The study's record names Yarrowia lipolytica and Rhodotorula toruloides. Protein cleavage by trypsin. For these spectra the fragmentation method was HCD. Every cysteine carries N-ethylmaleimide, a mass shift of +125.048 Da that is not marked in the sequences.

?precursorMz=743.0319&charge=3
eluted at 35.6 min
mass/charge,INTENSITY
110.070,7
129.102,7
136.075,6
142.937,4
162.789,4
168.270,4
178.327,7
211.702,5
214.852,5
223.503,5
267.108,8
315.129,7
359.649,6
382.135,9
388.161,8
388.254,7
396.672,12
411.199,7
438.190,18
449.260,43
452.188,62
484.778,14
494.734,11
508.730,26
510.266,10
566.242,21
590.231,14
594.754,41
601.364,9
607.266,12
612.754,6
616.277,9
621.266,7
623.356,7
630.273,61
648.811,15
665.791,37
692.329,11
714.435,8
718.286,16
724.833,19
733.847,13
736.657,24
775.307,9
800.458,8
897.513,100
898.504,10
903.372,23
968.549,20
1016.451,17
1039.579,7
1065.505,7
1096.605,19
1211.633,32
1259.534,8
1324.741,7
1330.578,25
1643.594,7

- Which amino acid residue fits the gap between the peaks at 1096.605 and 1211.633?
  The interval measures 115.028 and matches aspartate (D), residue mass 115.027.

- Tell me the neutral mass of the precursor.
  Evaluating 3 × (m/z − 1.00728) gives 2226.074 Da.

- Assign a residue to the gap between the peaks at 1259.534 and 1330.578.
  Observed 71.044, residue mass 71.037, matched to alanine (A).

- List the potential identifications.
  (ac)-SHDAHQGQLDGAAPAQNVIQK [firm, 99%]

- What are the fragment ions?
  388.25 y3 | 601.36 y5 | 800.46 y7 | 897.51 y8 | 449.26 y8++ | 968.55 y9 | 484.78 y9++ | 1039.58 y10 | 1096.61 y11 | 1211.63 y12 | 267.11 b2 | 382.14 b3 | 590.23 b5 | 718.29 b6 | 359.65 b6++ | 775.31 b7 | 388.16 b7++ | 903.37 b8 | 452.19 b8++ | 1016.45 b9 | 508.73 b9++ | 566.24 b10++ | 594.75 b11++ | 1259.53 b12 | 630.27 b12++ | 1330.58 b13 | 665.79 b13++ | 129.10 y1-H2O | 621.27 b12-H2O++ | 315.13 internal DGAA | 411.20 internal PAQN | 510.27 internal PAQNV | 110.07 immonium H